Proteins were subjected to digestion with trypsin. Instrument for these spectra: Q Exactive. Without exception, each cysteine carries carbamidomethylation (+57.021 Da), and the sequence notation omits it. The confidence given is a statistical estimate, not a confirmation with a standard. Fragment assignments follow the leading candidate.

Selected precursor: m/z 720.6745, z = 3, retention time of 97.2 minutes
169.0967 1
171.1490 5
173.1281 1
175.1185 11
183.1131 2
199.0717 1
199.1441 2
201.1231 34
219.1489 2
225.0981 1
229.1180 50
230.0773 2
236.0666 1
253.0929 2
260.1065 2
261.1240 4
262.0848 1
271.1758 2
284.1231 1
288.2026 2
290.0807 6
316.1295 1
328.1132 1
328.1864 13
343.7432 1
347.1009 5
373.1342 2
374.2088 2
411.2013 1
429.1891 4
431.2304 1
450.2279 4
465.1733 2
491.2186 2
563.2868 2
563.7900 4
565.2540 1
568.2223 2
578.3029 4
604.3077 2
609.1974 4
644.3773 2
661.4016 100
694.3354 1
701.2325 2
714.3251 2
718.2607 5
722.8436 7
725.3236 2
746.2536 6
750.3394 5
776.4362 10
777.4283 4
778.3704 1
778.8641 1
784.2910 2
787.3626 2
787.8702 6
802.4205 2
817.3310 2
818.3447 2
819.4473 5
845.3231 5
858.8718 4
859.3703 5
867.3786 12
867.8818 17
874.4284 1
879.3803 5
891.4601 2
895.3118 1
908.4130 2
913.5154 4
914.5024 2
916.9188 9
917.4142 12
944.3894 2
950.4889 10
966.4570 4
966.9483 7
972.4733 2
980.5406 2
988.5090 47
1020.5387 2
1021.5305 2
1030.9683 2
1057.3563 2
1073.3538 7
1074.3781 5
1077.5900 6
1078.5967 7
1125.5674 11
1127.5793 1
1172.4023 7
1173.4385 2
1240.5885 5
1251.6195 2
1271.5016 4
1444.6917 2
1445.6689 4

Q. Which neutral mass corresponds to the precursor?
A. That works out to 2159.002 Da: (m/z − 1.00728) × 3.

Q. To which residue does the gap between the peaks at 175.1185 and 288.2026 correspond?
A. Gap of 113.0841 observed, consistent with residue mass 113.0841 for leucine or isoleucine (L/I).

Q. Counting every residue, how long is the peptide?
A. 18 residues long.

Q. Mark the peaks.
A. y1 (175.1185); y2 (288.2026); y5 (661.4016); y6 (776.4362); y7 (891.4601); y8 (988.5090); y9 (1125.5674); y9^2 (563.2868); y10 (1240.5885); y11^2 (694.3354); y12 (1444.6917); y12^2 (722.8436); y13^2 (787.3626); y14^2 (867.3786); y15^2 (916.9188); y16^2 (966.4570); y17^2 (1030.9683); b2 (229.1180); b3 (328.1864); y2-17 (271.1758); y5-17 (644.3773); y7-17 (874.4284); y12-17^2 (714.3251); y13-18^2 (778.3704); y13-17^2 (778.8641); y14-17^2 (858.8718); y15-17^2 (908.4130); a2 (201.1231); VV-28 internal (171.1490); VV internal (199.1441); DH-28 internal (225.0981); DH internal (253.0929); VC internal (260.1065); PY internal (261.1240); CE-28 internal (262.0848); CE internal (290.0807); PDD internal (328.1132); CEG internal (347.1009); PYI internal (374.2088); DHPD internal (465.1733); y14-17^2+i (859.3703); y14^2+i (867.8818); y15^2+i (917.4142)

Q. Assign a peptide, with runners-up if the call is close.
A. {"VEVVCEGFDHPDDPYILR": "99%"}

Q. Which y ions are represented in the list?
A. y1, y2, y5, y6, y7, y8, y9, y10, y11, y12, y13, y14, y15, y16 and y17.

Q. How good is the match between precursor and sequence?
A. m/z (calc) = 720.6737; error = +1.1 ppm.